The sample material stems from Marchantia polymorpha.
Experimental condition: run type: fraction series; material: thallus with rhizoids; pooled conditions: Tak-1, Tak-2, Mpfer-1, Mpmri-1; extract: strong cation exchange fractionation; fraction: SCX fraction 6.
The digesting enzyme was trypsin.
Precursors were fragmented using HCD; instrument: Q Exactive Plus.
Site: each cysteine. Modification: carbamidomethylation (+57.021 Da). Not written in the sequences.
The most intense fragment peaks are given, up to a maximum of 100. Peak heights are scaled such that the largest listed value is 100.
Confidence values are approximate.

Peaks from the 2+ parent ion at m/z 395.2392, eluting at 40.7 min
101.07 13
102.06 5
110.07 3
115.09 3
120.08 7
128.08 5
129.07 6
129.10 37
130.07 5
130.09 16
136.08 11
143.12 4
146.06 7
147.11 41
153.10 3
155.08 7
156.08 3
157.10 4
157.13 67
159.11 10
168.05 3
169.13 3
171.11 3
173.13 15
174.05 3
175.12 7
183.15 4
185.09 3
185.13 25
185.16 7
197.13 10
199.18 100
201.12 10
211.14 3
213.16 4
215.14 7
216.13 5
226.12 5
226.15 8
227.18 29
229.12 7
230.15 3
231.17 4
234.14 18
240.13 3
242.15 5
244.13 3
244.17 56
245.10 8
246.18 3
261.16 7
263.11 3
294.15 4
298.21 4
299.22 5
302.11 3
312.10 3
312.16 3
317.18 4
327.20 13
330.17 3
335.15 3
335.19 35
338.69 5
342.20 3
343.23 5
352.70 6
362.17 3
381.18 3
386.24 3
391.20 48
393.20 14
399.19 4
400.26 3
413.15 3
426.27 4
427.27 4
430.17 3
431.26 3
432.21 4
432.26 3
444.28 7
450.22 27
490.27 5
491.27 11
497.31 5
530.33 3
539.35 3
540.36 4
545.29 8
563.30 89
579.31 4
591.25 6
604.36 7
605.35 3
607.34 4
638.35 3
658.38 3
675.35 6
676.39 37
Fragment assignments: {"y1 +K": 147.11, "y2 +S": 234.14, "y3 +T": 335.19, "y4 +D": 450.22, "y5 +I": 563.30, "y6 +L": 676.39, "b2 +LL": 227.18, "y1-H2O": 129.10, "y1-NH3": 130.09, "y2-H2O": 216.13, "y3-H2O": 317.18, "y4-H2O": 432.21, "y5-H2O": 545.29, "y6-H2O": 658.38, "a2": 199.18, "prec-H2O 2+": 386.24, "internal IDT-H2O": 312.16, "internal IDT": 330.17, "internal LID": 342.20}
Plausible peptides: {"LLIDTSK": "low, 50%", "LILDTSK": "low, 50%"}
These differ only by I and L, which have the same mass.